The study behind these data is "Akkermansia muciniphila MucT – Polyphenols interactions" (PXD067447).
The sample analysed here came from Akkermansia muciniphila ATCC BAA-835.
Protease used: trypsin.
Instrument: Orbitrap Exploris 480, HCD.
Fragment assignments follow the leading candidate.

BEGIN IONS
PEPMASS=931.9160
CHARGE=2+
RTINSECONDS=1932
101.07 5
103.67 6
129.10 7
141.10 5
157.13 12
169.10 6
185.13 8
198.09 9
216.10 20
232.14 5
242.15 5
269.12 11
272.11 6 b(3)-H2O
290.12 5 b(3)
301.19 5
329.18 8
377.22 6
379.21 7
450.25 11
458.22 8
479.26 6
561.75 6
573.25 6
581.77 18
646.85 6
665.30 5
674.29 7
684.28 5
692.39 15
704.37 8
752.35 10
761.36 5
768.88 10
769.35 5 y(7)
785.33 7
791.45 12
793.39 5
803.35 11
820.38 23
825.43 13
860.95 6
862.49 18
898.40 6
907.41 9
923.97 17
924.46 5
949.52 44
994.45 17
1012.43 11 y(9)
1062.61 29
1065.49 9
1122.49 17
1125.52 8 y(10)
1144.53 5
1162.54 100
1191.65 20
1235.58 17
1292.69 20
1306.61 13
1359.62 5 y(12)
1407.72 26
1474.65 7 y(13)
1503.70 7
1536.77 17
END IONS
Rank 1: MSAVDSFINETGEGYSR
Confidence in the match: 90%
Also possible: -
Modified residues: none
Precursor mass error: +1.2 ppm
Share of listed intensity explained: 6%
Bond coverage: 6 of 16
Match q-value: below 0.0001
Neutral mass: 1861.817 Da
Likely also present: ALGYMEKPCEIAQSIPASSPEDFNAK (3+), giving b(2) 185.13, b(3) 242.15, y(4) 479.26, b(6) 665.30, b(7) 793.39, y(7) 820.38, y(8) 907.41, y(9) 994.45, y(10) 1065.49, b(10) 1122.49, y(11) 1162.54, b(11) 1235.58, b(12) 1306.61